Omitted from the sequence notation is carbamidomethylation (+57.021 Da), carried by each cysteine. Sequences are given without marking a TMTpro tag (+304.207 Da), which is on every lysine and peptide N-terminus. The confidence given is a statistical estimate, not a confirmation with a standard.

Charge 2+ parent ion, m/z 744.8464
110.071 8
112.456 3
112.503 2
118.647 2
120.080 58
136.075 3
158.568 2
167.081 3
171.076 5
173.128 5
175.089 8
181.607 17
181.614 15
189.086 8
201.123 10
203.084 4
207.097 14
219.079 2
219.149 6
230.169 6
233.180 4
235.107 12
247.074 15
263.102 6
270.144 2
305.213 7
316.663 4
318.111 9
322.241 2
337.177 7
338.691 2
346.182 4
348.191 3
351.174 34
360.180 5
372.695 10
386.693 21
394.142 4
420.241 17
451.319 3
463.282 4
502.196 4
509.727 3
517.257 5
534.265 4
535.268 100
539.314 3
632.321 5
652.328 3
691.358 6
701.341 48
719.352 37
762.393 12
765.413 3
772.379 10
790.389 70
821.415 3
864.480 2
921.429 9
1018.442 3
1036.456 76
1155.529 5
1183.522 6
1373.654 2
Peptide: DDPSAMDFVTS
Assignment confidence: 0.99
Close rivals: nothing close
PTMs: only the fixed ones | Formula: C57[13C]7H98N12[15N]2O24S | Share of listed intensity explained: 74% | Species: Homo sapiens | Order not shown by the fragments: T10-S11
Ions assigned:
y2 207.097
b1 420.241
b2 535.268
b3 632.321
b4 719.352
b5 790.389
b6 921.429
b7 1036.456
b8 1183.522
y2-H2O 189.086
b2-H2O 517.257
b4-H2O 701.341
b5-H2O 772.379
b7-H2O 1018.442
a4 691.358
a5 762.393
a8 1155.529
internal VT-CO 173.128
internal AM-CO 175.089
internal VT 201.123
internal AM 203.084
internal MD-CO 219.079
internal DF-CO 235.107
internal MD 247.074
internal DF 263.102
internal AMD 318.111
internal FVT 348.191
internal MDF 394.142
internal PSAMD 502.196
immonium F 120.080
tag ion 305.213

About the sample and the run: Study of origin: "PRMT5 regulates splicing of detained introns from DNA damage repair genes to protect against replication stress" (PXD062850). Species sampled: Homo sapiens. Experimental condition: material: Merkel cell carcinoma cells. The protease here was trypsin. Tandem mass spectra were obtained on Orbitrap Eclipse by means of HCD fragmentation.